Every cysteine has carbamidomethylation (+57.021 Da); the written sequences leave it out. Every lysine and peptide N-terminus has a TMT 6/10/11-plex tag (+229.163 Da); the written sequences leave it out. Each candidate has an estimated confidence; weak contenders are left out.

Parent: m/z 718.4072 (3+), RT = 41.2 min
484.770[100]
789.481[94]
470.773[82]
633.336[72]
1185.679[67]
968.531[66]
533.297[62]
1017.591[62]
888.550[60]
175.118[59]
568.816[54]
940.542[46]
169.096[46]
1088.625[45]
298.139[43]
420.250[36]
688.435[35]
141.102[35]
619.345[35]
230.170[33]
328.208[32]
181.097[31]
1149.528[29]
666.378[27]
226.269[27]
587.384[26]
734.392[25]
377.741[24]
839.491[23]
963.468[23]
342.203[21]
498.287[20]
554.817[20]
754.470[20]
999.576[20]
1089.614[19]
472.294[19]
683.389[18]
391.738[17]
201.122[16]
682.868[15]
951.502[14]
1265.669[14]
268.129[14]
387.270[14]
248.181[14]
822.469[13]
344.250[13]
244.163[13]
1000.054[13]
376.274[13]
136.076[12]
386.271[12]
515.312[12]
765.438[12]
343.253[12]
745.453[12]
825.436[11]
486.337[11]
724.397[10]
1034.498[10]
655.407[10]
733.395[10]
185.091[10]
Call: REPAVGEPAEVTTTVLVR [99%]
Chemical formula: C91[13C]4H162N25[15N]O30; Theoretical neutral mass: 2152.2055 Da; Mass error: -2.6 ppm; Intensity explained: 70%; Cleavages seen: 15 of 17; Species: Homo sapiens; Neutral mass: 2152.200 Da
Peak labels:
m/z 141.102: int. PA-CO
m/z 169.096: int. PA
m/z 175.118: y1
m/z 201.122: int. VT
m/z 230.170: intact tag
m/z 298.139: int. EPA
m/z 342.203: b4++
m/z 386.271: b1
m/z 387.270: y3
m/z 391.738: b5++
m/z 420.250: b6++
m/z 484.770: b7++
m/z 486.337: y4
m/z 498.287: b2-NH3
m/z 515.312: b2
m/z 533.297: b8++
m/z 568.816: b9++
m/z 587.384: y5
m/z 633.336: b10++
m/z 666.378: b4-NH3
m/z 682.868: b11++
m/z 688.435: y6
m/z 733.395: b12++
m/z 765.438: b5-NH3
m/z 789.481: y7
m/z 822.469: b6-NH3
m/z 825.436: b14-H2O++
m/z 839.491: b6
m/z 888.550: y8
m/z 940.542: a7
m/z 951.502: b7-NH3
m/z 968.531: b7
m/z 999.576: y9-H2O
m/z 1017.591: y9
m/z 1088.625: y10
m/z 1185.679: y11
m/z 1265.669: b10

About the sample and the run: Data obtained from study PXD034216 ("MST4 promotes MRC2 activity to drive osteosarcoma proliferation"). Sample organism: Homo sapiens. Sample conditions: strain: SaOS-2; material: osteosarcoma cells; tmt mix: MST4 overexpression and empty vector control, three replicates each. The protease here was trypsin. Instrument: Orbitrap Fusion (fragmentation by HCD).